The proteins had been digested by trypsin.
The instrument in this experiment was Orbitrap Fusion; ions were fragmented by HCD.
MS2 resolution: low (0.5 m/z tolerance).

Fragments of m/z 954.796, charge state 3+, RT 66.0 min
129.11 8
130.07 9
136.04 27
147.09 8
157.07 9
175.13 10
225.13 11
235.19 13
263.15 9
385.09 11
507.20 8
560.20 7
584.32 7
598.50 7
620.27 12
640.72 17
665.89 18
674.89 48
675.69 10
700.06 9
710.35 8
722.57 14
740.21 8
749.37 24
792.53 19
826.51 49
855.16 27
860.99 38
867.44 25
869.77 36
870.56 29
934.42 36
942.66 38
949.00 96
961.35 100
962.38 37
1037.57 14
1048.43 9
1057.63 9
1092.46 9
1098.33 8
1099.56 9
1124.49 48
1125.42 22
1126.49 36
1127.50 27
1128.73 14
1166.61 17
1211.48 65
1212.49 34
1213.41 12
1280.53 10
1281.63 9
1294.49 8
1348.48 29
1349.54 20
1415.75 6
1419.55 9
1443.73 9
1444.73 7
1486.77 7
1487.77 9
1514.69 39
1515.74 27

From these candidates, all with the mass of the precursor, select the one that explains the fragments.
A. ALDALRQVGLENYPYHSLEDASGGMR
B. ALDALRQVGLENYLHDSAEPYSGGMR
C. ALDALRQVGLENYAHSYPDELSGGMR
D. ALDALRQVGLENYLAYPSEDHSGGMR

The answer is C.

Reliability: firm
Annotated peaks:
- imm. Y, 136.04
- a2 or y1-H2O, 157.07
- y1, 175.13
- y5, 507.20
- y15-H2O^3+, 560.20
- b11^2+, 584.32
- y6, 620.27
- b12^2+, 640.72
- y18^3+ or y12-H2O^2+, 665.89
- y12^2+, 674.89
- y13^2+, 710.35
- b13^2+, 722.57
- y7, 749.37
- b15^2+, 826.51
- y23^3+, 855.16
- b16-H2O^2+, 860.99
- b8, 867.44
- b16^2+, 869.77
- b17-H2O^2+, 942.66
- p-H2O^3+, 949.00
- y9, 961.35
- y9 13C, 962.38
- b10, 1037.57
- y19^2+ or b19-H2O^2+, 1048.43
- b19^2+, 1057.63
- y10, 1124.49
- y10 13C, 1125.42
- b11, 1166.61
- y11, 1211.48
- y11 13C, 1212.49
- b12, 1280.53
- b12 13C, 1281.63
- y12, 1348.48
- y12 13C, 1349.54
- a13, 1415.75
- y13, 1419.55
- b13, 1443.73
- b13 13C, 1444.73
- a14, 1486.77
- b14, 1514.69
- b14 13C, 1515.74